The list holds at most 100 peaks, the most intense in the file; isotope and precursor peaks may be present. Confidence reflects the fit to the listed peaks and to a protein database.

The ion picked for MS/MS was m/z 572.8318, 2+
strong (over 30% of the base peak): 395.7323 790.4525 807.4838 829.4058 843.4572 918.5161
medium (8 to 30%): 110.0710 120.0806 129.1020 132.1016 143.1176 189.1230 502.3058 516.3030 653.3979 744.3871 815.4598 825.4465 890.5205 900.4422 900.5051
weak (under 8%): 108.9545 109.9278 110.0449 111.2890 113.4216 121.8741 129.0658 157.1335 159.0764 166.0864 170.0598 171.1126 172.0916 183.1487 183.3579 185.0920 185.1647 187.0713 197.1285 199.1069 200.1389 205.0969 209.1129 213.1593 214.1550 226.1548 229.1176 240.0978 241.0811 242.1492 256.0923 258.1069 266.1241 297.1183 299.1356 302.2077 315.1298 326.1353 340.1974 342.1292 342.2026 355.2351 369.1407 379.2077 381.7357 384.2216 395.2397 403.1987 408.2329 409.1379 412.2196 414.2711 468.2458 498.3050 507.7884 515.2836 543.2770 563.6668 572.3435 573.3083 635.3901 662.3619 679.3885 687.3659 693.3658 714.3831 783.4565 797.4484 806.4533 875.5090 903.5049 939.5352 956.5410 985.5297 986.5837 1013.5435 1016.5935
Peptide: KATLGTDGVIGL
Match probability: 99%
Modified residues: none | Chemical formula: C50H89N13O17 | Calculated mass: 1143.6499 Da | Precursor mass error: -0.8 ppm | Matched intensity: 19% | Cleavages seen: 7 of 11 | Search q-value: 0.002 | Stretches of unproven order: K1-A2, T3-L4, G5-D7
Labelled peaks: 132.1016 y(1), 171.1126 y(2)-H2O, 189.1230 y(2), 200.1389 b(2), 302.2077 y(3), 414.2711 b(4), 687.3659 b(7), 744.3871 b(8), 815.4598 a(9), 825.4465 b(9)-H2O, 843.4572 b(9), 956.5410 b(10)

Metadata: Sample origin: Caenorhabditis elegans. Experimental condition: strain: syp-4::ha(ie29); gfp::cosa-1(meIs8); genotype: HA-tagged SYP-4, GFP-tagged COSA-1; material: meiotic nuclei from germline; time: young adult (48 hours after L1); medium: peptone-enriched nematode growth medium with E. coli OP50; treatment: bait: anti-HA antibody (SYP-4::HA); extract: anti-HA immunoprecipitation, in-gel digestion. Enzyme: chymotrypsin.